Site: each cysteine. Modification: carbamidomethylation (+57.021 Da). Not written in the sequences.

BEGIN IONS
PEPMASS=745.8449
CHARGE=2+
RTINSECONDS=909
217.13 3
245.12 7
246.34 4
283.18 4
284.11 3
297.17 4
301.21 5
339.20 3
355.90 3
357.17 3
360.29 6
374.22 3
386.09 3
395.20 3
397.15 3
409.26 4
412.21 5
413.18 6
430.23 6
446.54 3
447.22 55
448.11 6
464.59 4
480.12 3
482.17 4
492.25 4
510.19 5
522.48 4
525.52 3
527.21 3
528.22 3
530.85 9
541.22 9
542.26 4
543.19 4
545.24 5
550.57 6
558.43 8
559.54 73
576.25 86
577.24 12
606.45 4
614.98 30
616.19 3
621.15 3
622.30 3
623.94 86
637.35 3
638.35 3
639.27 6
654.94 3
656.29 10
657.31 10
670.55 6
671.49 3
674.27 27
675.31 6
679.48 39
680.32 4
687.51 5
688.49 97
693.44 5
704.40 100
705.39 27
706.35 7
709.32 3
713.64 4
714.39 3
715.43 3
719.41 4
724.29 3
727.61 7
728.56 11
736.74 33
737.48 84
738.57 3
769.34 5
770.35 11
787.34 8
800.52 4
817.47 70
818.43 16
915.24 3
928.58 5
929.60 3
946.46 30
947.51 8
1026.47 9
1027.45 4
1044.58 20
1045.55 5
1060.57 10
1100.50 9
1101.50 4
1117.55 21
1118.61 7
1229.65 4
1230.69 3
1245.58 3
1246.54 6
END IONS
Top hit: DEEGNEIKESNAR
Estimated confidence: almost certain, 99%
Formula: C58H95N19O27
Calculated mass: 1489.6645 Da
Precursor mass error: +7.2 ppm
Explained intensity: 75%
Cleavages seen: 11 of 12
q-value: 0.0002
Peak identities: a2 (217.13) | b2 (245.12) | y3 (360.29) | b3 (374.22) | b4-H2O (413.18) | y4-NH3 (430.23) | y4 (447.22) | y4 iso1 (448.11) | b5-H2O (527.21) | y9++ (530.85) | b5 (545.24) | y10++ (559.54) | y5 (576.25) | y5 iso1 (577.24) | y11++ (623.94) | b6-H2O (656.29) | b6-NH3 (657.31) | b6 (674.27) | b6 iso1 (675.31) | y12-H2O++ (679.48) | y12++ (688.49) | y6 (704.40) | y6 iso1 (705.39) | precursor-H2O++ (736.74) | b7-H2O (769.34) | b7-NH3 (770.35) | b7 (787.34) | y7-NH3 (800.52) | y7 (817.47) | y7 iso1 (818.43) | y8-H2O (928.58) | y8-H2O iso1 (929.60) | y8 (946.46) | y8 iso1 (947.51) | b9-H2O (1026.47) | b9 (1044.58) | b9 iso1 (1045.55) | y9 (1060.57) | y10-NH3 (1100.50) | y10-NH3 iso1 (1101.50) | y10 (1117.55) | y10 iso1 (1118.61) | y11-NH3 (1229.65) | y11-NH3 iso1 (1230.69) | b11 (1245.58) | y11 (1246.54)

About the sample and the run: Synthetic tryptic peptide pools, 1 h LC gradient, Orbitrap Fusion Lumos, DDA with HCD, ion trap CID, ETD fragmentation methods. The sample: run type: standard; material: synthetic tryptic peptide pool. Fragmentation technique: CID. Fragment tolerance: 0.5 m/z. Sample: chemically synthesised peptides.